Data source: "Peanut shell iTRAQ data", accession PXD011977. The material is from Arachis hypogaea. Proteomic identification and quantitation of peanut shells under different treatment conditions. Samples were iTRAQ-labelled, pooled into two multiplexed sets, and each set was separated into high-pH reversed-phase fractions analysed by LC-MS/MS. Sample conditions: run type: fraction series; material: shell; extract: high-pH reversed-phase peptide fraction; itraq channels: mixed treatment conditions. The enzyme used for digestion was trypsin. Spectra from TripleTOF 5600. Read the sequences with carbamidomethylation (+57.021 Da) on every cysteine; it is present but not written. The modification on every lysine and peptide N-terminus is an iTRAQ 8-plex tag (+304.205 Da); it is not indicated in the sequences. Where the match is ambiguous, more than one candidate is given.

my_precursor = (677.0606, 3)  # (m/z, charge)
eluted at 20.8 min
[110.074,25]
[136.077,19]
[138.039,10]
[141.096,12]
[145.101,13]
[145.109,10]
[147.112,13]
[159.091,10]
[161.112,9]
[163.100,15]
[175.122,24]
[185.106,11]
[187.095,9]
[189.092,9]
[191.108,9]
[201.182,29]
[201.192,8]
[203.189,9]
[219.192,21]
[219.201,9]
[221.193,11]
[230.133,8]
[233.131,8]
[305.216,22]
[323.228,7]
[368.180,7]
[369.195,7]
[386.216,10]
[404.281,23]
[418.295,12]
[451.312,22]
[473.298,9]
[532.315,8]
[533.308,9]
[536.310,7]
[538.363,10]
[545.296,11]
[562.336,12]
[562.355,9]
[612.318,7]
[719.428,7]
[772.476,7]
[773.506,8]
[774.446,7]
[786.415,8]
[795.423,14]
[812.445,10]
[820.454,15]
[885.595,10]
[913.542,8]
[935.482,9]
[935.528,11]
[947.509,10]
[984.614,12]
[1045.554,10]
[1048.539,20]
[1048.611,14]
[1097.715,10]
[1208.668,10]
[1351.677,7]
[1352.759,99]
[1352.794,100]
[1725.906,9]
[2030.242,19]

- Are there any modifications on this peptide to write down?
  Modifications to report: none.

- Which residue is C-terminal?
  It is lysine (K).

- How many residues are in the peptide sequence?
  It contains 14 residues.

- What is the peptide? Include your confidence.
  VSAPLLVIHGGDDK
Estimated confidence: 0.99

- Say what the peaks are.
  1352.794 = y10-H2O+; 110.074 = immonium H; 404.281 = b1+; 451.312 = y1+; 795.423 = y5+; 1097.715 = b8+; 1045.554 = y7+; 562.355 = b3+; 473.298 = b2-H2O+; 772.476 = b5+